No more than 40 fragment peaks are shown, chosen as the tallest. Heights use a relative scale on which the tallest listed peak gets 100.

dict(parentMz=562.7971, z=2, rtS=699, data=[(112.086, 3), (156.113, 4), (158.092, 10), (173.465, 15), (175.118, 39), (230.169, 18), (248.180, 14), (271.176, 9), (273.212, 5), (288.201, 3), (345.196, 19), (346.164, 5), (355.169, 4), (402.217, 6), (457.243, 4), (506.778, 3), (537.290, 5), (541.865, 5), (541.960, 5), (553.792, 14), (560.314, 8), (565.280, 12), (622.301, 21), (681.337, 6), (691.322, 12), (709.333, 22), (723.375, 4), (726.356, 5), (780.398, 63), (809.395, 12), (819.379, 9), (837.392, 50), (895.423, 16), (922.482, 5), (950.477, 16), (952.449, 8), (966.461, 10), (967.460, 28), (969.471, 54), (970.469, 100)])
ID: (+229.16)-DGYGSQLR
Est. probability: 99%
Mods: a TMT 6/10/11-plex tag on the N-terminus | Calculated monoisotopic mass: 1123.5825 Da | Error: -2.5 ppm | Explained intensity: 56% | Bonds covered: 7 of 7 | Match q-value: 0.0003 | Protein: Ribokinase (CTHT_0030580, G0S3T6) | Residues: 84-91 | Taxon: Chaetomium thermophilum
Peaks accounted for: {"imm. R-NH3": 112.086, "y1-NH3": 158.092, "y1": 175.118, "intact tag": 230.169, "y2-NH3": 271.176, "y2": 288.201, "b1": 345.196, "b2": 402.217, "a3": 537.290, "parent-H2O++": 553.792, "y5": 560.314, "b3": 565.280, "b4": 622.301, "a5": 681.337, "b5-H2O": 691.322, "b5": 709.333, "y6": 723.375, "y7": 780.398, "a6": 809.395, "b6-H2O": 819.379, "b6": 837.392, "a7": 922.482, "b7": 950.477}

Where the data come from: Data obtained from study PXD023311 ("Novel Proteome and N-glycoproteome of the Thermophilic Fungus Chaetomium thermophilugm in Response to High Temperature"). Biological source: Thermochaetoides thermophila. Sample details: strain: CGMCC 3.17990; material: mycelium; medium: CCM medium; time: 3 days growth; temperature: 30, 50 and 55 °C mixed in one TMT set; fraction: 12. Proteolytic enzyme: trypsin. Acquired on Q Exactive Plus with HCD.